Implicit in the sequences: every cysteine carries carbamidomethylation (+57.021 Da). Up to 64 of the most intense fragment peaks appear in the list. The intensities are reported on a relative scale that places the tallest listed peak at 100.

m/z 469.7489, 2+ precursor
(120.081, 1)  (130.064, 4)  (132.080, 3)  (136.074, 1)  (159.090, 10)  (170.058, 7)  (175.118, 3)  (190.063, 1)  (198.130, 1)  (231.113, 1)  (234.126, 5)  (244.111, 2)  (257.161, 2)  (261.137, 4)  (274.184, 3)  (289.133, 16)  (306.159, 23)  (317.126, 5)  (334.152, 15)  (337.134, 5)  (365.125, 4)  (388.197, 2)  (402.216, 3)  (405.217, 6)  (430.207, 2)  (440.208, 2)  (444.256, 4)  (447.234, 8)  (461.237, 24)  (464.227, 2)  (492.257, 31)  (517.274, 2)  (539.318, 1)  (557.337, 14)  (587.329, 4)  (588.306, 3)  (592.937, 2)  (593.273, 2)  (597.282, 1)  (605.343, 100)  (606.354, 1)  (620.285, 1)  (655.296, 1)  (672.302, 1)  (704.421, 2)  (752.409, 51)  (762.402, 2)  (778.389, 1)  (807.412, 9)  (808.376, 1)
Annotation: 175.118 = y1, 274.184 = y2, 492.257 = y4, 605.343 = y5, 752.409 = y6, 334.152 = b2, 447.234 = b3, 257.161 = y2-NH3, 388.197 = y3-NH3, 587.329 = y5-H2O, 588.306 = y5-NH3, 306.159 = a2, 461.237 = prec-NH3^2+, 231.113 = int(MV), 120.081 = imm F, 159.090 = imm W
Ranking: {"WFLSMVR": 0.99}
Modified residues: none; Precursor mass error: -1.2 ppm; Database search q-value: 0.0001; Observed mass: 937.483 Da; Residues whose order the peaks leave open: S4-M5

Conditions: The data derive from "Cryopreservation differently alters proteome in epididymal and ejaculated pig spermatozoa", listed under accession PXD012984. The sample under study is from Sus scrofa domesticus. Sperm pellets extracted in urea/thiourea/CHAPS buffer, cleaned by 1D SDS-PAGE, in-gel trypsin digestion; nanoLC C18 180 min gradient on TripleTOF 5600, data-dependent acquisition for the spectral library and SWATH for quantification. Experimental condition: material: spermatozoa. Peptides were produced with trypsin as the protease. Instrument | TripleTOF 5600.